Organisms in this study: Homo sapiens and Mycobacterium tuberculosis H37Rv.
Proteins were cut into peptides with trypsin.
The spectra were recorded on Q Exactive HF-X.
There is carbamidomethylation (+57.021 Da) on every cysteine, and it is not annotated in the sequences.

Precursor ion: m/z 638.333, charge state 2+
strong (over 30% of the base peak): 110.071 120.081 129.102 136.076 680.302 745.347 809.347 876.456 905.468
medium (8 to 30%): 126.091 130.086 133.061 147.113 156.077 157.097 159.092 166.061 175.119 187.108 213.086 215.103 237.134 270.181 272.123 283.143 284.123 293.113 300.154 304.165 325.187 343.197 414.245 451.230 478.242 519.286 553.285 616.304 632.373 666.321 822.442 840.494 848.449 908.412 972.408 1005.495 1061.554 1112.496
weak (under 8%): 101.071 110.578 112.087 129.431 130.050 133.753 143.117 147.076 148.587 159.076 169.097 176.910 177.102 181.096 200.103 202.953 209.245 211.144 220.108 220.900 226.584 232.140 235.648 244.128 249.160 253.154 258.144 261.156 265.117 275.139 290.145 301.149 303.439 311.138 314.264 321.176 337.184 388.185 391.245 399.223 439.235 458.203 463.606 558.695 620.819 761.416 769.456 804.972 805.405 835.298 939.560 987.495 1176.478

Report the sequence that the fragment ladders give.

The precursor, m/z 638.333 with charge state 2+, has neutral mass 1274.651 Da.

For the y series, read from the C-terminus and start from water plus a proton (19.018):
y1 175.119: +156.101 = R
y2 232.140: +57.021 = G
y(n) 519.286: +287.146 = maybe M + R, or T + W; order not shown
y(n) 632.373: +113.087 = L/I
y(n) 761.416: +129.043 = E
y(n) 848.449: +87.033 = S
y(n) 905.468: +57.019 = G
y(n) 1061.554: +156.086 = maybe R, or G + V; order not shown
MH+ - last y ion: 214.10 = maybe D + V; order not shown

b series read N-terminus first; origin at a proton (1.007):
b2 215.103: +214.096 = maybe D + V; order not shown
b3 272.123: +57.020 = G

Between the cleavages of b 272.123 and y 905.468, by the precursor mass: 99.07 = V

That gives [214.096]GVGSEL[287.146]GR; these steps do not settle the rest. L is written for L/I.

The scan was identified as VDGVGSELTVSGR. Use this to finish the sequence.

The gap of 214.096 is VD, calculated 214.095.
The gap of 287.146 is TVS, calculated 287.148.
Peptide mass: 1274.647 Da (calculated).

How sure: 99%
Identified fragments: y1 at 175.119, y2 at 232.140, y5 at 519.286, y6 at 632.373, y7 at 761.416, y8 at 848.449, y9 at 905.468, y11 at 1061.554, b2 at 215.103, b3 at 272.123, a2 at 187.108, a3 at 244.128, imm R-NH3 at 112.087